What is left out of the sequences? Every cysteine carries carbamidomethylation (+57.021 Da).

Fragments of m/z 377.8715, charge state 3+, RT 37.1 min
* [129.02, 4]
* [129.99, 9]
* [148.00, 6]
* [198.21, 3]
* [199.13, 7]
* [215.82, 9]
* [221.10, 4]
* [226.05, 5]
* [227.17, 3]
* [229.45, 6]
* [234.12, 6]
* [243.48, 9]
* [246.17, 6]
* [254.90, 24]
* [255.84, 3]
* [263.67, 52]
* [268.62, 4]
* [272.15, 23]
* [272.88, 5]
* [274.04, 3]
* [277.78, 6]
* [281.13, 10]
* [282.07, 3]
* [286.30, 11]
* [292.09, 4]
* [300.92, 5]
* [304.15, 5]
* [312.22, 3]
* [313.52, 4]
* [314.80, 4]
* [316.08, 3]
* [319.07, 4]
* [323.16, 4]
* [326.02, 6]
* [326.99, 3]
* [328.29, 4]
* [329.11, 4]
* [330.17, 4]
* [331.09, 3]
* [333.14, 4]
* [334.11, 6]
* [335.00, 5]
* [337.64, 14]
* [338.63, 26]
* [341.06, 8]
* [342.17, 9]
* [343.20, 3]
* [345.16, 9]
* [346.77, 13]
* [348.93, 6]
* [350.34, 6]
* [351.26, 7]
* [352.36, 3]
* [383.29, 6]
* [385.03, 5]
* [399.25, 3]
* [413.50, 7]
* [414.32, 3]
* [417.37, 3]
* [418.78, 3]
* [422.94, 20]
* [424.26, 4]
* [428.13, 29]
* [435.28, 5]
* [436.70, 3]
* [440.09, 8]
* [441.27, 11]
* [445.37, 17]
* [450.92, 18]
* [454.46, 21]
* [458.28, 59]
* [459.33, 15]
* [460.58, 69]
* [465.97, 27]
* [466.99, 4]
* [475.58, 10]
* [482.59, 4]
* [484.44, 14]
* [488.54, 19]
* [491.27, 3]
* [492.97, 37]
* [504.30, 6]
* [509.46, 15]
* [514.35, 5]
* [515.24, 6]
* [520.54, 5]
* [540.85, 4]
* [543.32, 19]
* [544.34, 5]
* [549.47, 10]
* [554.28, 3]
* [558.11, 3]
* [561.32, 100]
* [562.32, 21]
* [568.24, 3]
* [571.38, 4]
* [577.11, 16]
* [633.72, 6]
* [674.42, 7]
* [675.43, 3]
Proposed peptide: NKSQIGKIDE, 0.99
Modifications: none
Elemental formula: C47H82N14O18
Monoisotopic mass: 1130.5932 Da
Bond coverage: 6 of 9
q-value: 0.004
From protein: H/ACA ribonucleoprotein complex subunit gar1 (gar1, Q06975)
Species: Schizosaccharomyces pombe
Residues whose order the peaks leave open: S3-Q4, K7-D9
Fragment annotation: 148.00 y1 | 504.30 y4 | 561.32 y5 | 281.13 y5^2 | 674.42 y6 | 337.64 y6^2 | 445.37 y8^2 | 509.46 y9^2 | 458.28 b4 | 571.38 b5 | 286.30 b5^2 | 492.97 b9^2 | 129.99 y1-H2O | 441.27 b4-NH3 | 459.33 b4+i | 562.32 y5+i | 675.43 y6+i

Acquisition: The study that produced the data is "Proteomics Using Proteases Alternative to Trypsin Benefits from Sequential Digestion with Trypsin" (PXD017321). This sample is of Schizosaccharomyces pombe OY26 origin. The sample: strain: oy26; material: whole cell lysate; extract: in-gel digest with GluC. Proteins were cut into peptides with Glu-C. Setup: LTQ Orbitrap Elite, CID. Low-resolution MS/MS; allow 0.5 m/z on fragment masses.